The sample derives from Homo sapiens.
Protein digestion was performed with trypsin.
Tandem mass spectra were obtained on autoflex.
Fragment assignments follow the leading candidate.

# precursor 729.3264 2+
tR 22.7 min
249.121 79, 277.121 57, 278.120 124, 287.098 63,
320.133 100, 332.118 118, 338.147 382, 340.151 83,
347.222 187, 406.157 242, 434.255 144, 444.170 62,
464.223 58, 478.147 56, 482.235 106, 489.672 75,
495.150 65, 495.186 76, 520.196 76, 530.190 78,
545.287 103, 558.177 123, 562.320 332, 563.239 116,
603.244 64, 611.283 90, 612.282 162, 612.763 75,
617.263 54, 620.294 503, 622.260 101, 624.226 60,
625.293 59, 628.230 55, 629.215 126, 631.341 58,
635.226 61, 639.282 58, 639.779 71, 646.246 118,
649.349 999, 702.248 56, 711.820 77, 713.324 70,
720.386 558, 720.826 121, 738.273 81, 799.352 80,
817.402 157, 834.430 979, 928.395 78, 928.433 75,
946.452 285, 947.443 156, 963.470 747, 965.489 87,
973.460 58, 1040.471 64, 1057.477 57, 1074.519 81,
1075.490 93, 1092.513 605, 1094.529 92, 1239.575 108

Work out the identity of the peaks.
434.255 y4, 562.320 y5 +Q, 649.349 y6 +S, 720.386 y7 +A, 834.430 y8 +N, 963.470 y9 +E, 482.235 y9(2+), 1092.513 y10 +E, 1239.575 y11 +F, 620.294 y11(2+), 495.186 b3 +W[Dioxidation]FE, 624.226 b4 +E, 738.273 b5 +N, 545.287 y5-17, 631.341 y6-18, 817.402 y8-17, 946.452 y9-17, 1075.490 y10-17, 611.283 y11-18(2+), 338.147 a2, 406.157 int FEE, 444.170 int EENA

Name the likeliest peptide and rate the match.
W[Dioxidation]FEENASQSTVK (prob. 0.90)

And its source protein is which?
Interleukin enhancer-binding factor 2 (ILF2, Q12905), residues 210 to 221.

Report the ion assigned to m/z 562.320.
m/z 562.320 represents y5, namely the last 5 residues (QSTVK), charge 1+.